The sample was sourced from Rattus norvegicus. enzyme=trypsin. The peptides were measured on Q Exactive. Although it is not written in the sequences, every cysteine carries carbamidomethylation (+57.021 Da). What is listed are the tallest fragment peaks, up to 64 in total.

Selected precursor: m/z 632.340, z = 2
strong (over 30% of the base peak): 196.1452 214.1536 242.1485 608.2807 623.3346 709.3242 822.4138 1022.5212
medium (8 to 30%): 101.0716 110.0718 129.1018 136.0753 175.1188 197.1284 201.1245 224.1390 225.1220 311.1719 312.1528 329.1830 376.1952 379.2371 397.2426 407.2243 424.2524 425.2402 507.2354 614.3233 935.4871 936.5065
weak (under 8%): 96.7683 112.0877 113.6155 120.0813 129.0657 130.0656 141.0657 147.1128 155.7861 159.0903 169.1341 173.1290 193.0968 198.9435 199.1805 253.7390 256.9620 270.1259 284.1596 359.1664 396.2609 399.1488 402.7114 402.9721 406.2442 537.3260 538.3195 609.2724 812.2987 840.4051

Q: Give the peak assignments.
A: {"175.12": "y1 +R", "376.20": "y3 +SN", "507.24": "y4 +M", "608.28": "y5 +T", "709.32": "y6 +T", "822.41": "y7 +L", "935.49": "y8 +L", "1022.52": "y9 +S", "242.15": "b2 +QL", "329.18": "b3 +S", "359.17": "y3-NH3", "402.71": "y7-H2O^2", "224.14": "b2-H2O", "225.12": "b2-NH3", "311.17": "b3-H2O", "312.15": "b3-NH3", "424.25": "b4-H2O", "425.24": "b4-NH3", "538.32": "b5-NH3", "101.07": "a1", "214.15": "a2", "623.33": "parent-H2O^2", "173.13": "int. LS-CO", "201.12": "int. LS", "112.09": "immonium R-NH3"}

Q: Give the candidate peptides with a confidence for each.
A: QLSLLTTMSNR
Certainty: 0.99

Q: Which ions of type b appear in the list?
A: b2 and b3.

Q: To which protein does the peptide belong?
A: Vitamin D-binding protein (Gc, A0A8I5ZW66), residues 202 to 212.

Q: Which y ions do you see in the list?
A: y1, y3, y4, y5, y6, y7, y8 and y9.